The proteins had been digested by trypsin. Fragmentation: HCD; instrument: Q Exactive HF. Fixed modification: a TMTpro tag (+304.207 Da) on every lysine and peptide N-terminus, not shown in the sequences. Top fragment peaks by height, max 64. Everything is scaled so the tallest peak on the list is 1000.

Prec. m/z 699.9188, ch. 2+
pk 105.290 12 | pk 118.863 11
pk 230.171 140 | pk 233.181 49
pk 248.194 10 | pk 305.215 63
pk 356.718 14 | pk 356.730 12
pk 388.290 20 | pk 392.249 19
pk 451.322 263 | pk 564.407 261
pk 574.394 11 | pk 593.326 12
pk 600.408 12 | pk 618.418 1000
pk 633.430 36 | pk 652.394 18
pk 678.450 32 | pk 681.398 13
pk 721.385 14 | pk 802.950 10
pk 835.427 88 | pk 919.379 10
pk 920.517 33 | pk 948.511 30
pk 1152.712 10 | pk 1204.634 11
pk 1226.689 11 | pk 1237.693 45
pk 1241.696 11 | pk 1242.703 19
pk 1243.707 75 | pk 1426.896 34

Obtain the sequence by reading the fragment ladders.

Precursor m/z = 699.9188, charge = 2+, neutral mass = 1397.823 Da.

y series | from C-terminus | start H2O + H+ (19.018):
y1 451.322: +432.304 = K(+304.21)
y2 564.407: +113.085 = L/I
y3 678.450: +114.043 = N
Interval from the last y ion to the full peptide (MH+): 720.38 = a gap, left open

Reading from the N-terminal end, the b series starts at a proton (1.007):
b1 392.249: +391.242 = S with the terminal +304.21
b3 593.326: +201.077 = a gap, perhaps N + S
b4 721.385: +128.059 = Q
b5 835.427: +114.042 = N
b6 948.511: +113.084 = L/I
The gap from the last b ion to the whole peptide (MH+, less water) is 432.31, which corresponds to K(+304.21)

Together the steps give S<gap 201.077>QNLK, with each open stretch written as its mass. Mass does not tell L from I, so L stands for either.

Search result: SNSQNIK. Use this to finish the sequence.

201.077 = NS (calculated 201.075)
Peptide mass: 1397.812 Da (calculated).

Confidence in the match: 0.95
Labelled peaks: cleaved tag 305.215; b1 392.249; y1 451.322; y2 564.407; b3 593.326; y3 678.450; b4 721.385; b5 835.427; a6 920.517; b6 948.511